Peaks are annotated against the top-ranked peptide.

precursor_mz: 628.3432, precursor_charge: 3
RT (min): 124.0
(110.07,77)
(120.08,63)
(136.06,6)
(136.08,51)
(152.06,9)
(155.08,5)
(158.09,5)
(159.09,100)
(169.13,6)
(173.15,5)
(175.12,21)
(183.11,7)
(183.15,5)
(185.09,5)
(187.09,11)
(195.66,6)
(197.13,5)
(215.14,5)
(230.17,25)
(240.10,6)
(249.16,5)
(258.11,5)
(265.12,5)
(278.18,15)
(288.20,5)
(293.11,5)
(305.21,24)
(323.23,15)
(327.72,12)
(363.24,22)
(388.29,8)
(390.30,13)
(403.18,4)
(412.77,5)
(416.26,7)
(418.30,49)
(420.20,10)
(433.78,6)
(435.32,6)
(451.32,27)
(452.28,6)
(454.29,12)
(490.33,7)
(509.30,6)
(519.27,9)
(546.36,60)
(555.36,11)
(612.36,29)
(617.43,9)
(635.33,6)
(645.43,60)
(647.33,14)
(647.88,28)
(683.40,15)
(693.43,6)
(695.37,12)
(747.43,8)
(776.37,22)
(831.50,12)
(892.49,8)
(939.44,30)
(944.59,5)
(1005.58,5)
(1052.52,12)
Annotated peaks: y1 +R = 175.12; y3 +NM = 420.20; y4 +V = 519.27; y5 +Q = 647.33; y6 +E = 776.37; y7 +Y = 939.44; y8 +L = 1052.52; b1 +[TMTpro]-I = 418.30; b2 +Q = 546.36; b3 +V = 645.43; b4 +W = 831.50; b5 +L = 944.59; y1-NH3 = 158.09; y3-NH3 = 403.18; a1 = 390.30; a3 = 617.43; EQ-H2O internal = 240.10; EQ internal = 258.11; YE-CO internal = 265.12; YE internal = 293.11; Y immonium = 136.08; W immonium = 159.09; whole tag = 305.21
Hits:
- [TMTpro]-IQVWLYEQVNMR, 99%
Mods: a TMTpro tag on the N-terminus | Chemical formula: C80[13C]7H136N20[15N]2O22S | Monoisotopic mass: 1882.0096 Da | Error: -1.0 ppm | Bonds covered: 10 of 11 | From protein: Small nuclear ribonucleoprotein E (SNRPE, P62304) | Organism: Homo sapiens | Precursor neutral mass: 1882.008 Da

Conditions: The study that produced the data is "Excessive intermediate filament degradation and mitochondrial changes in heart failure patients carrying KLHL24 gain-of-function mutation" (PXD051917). Sample: Homo sapiens. Proteins were subjected to digestion with trypsin. Instrument = Orbitrap Exploris 480; fragmentation = HCD.